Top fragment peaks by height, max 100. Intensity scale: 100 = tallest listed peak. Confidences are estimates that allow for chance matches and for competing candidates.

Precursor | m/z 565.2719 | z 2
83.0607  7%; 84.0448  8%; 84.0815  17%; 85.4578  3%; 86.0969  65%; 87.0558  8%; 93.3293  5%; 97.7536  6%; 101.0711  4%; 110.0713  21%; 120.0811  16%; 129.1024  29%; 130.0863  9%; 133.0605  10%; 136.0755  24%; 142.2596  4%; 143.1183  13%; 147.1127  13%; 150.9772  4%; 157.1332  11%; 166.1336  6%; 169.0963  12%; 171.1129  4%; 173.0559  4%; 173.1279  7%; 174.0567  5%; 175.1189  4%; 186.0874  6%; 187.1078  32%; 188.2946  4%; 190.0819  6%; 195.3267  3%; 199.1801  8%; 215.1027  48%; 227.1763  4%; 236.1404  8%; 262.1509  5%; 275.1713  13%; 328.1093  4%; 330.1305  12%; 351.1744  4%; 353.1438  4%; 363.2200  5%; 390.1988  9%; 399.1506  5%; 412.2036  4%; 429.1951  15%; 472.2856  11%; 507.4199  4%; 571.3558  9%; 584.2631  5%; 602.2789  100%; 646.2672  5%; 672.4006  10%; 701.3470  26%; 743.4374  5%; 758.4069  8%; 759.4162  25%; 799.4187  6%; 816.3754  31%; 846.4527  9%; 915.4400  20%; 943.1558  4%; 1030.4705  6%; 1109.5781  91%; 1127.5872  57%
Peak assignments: y1 +K = 147.11; y3 +AG = 275.17; y4 +D = 390.20; y6 +PD = 602.28; y7 +V = 701.35; y7²⁺ = 351.17; y8 +D = 816.38; y9 +V = 915.44; y10 +D = 1030.47; b2 +VD = 215.10; b4 +VD = 429.20; y1-H2O = 129.10; y1-NH3 = 130.09; y6-H2O = 584.26; a2 = 187.11; int. DVD = 330.13; int. PDDA = 399.15; immonium K-NH3 = 84.08
Likeliest peptide: VDVDVPDDAGK (0.99)
PTMs: none; Calculated monoisotopic mass: 1128.5299 Da; Precursor error: -0.6 ppm; Matched intensity: 41%; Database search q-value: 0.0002; From protein: TonB-dependent receptor, plug (Fjoh_3179, A5FF33); Residues: 284-294; Measured neutral mass: 1128.529 Da

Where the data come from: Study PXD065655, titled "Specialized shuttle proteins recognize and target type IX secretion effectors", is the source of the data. The biological material was derived from Flavobacterium johnsoniae. The peptides result from digestion with trypsin. These spectra were measured on Q Exactive Plus. Note that fragments of known charge are reported as if singly charged.